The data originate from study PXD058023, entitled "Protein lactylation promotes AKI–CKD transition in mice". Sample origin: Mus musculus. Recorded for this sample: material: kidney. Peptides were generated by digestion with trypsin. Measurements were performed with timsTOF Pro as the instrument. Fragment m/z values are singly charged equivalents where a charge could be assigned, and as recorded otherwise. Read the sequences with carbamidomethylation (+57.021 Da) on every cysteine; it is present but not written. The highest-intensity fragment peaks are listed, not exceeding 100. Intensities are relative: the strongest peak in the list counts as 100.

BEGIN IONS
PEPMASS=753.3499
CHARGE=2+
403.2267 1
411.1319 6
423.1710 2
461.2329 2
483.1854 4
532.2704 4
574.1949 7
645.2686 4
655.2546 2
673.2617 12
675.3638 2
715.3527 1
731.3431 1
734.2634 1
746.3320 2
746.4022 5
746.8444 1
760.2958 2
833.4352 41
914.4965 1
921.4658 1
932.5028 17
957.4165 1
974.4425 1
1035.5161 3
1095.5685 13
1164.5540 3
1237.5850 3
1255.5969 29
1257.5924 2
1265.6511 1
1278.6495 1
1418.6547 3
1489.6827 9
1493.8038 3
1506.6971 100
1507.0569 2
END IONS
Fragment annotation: y3 +EVR (403.2267), y4 +E (532.2704), y5 +K[hydroxyisobutyryl] (746.4022), y6 +S (833.4352), y7 +V (932.5028), y8 +Y (1095.5685), y9 +C (1255.5969), y10 +Y (1418.6547), b3 +SYC (411.1319), b4 +Y (574.1949), b5 +V (673.2617), b6 +S (760.2958), y7-H2O (914.4965), y9-H2O (1237.5850), b5-H2O (655.2546), a5 (645.2686), int(CYV) (423.1710)
Peptide candidates:
* SYCYVSK[hydroxyisobutyryl]EEVR, highly likely
Mods: hydroxyisobutyrylation on K7; Elemental formula: C65H100N16O23S; Theoretical neutral mass: 1504.6868 Da; Explained intensity: 51%; Bonds covered: 8 of 10; Species: Mus musculus